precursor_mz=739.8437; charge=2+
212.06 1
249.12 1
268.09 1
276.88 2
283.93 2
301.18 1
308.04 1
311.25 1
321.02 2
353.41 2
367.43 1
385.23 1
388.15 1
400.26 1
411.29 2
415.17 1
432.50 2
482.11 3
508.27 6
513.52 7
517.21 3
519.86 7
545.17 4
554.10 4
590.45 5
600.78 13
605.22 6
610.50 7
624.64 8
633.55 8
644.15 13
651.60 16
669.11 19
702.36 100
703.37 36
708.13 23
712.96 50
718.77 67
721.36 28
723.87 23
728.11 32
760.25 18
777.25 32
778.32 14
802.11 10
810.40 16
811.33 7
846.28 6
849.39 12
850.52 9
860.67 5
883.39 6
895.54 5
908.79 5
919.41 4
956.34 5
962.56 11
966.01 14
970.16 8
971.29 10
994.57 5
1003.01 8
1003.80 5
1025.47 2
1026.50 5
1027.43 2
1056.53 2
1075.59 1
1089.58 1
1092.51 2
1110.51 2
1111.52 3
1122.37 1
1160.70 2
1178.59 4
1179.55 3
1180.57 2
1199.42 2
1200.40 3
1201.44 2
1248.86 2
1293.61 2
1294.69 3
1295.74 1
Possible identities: {"NADSELM[+15.9949]PPPPER[+10.0083]": "firm"}
Molecular formula: C55[13C]6H97N13[15N]4O23S
Mass error: -1.2 ppm
Explained intensity: 34%
Bonds covered: 8 of 12
Organism: Homo sapiens
Measured neutral mass: 1477.673 Da
Stretches of unproven order: N1-A2, S4-E5, P10-E12
Explained peaks: 508.27: y4+; 517.21: b5+; 605.22: y5+; 702.36: y6+; 703.37: y6+ 13C; 760.25: b7-NH3+; 777.25: b7+; 778.32: b7+ 13C; 846.28: a8+; 849.39: y7+; 962.56: y8+; 971.29: b9+; 1178.59: y10+; 1179.55: y10+ 13C; 1293.61: y11+; 1294.69: b12+; 1295.74: b12+ 13C

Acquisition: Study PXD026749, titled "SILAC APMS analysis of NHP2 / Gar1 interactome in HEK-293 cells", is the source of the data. The origin of the sample is Homo sapiens. Affinity purification coupled to triple SILAC quantification was used to map the interactomes of the box H/ACA RNP core proteins NHP2 and GAR1 in human cells, to identify assembly intermediates and associated factors. GFP-tagged baits were induced for 3 h in stable cell lines, and GFP-Trap immunoprecipitates from differently labelled control and bait cells were pooled and analysed together. Experimental condition: strain: HEK293 Flp-In T-REx; material: GFP-Trap immunoprecipitate from whole-cell extract; treatment: doxycycline induction of GFP-tagged bait; time: 3 h induction; extract: SDS-PAGE gel slices, in-gel trypsin digest; mixed silac conditions: parental control cells (light), GFP-NHP2 (medium), GFP-GAR1 (heavy). Peptides were generated by digestion with trypsin. Instrument | LTQ Orbitrap Elite. Fragment masses are of low resolution, good to about 0.5 m/z.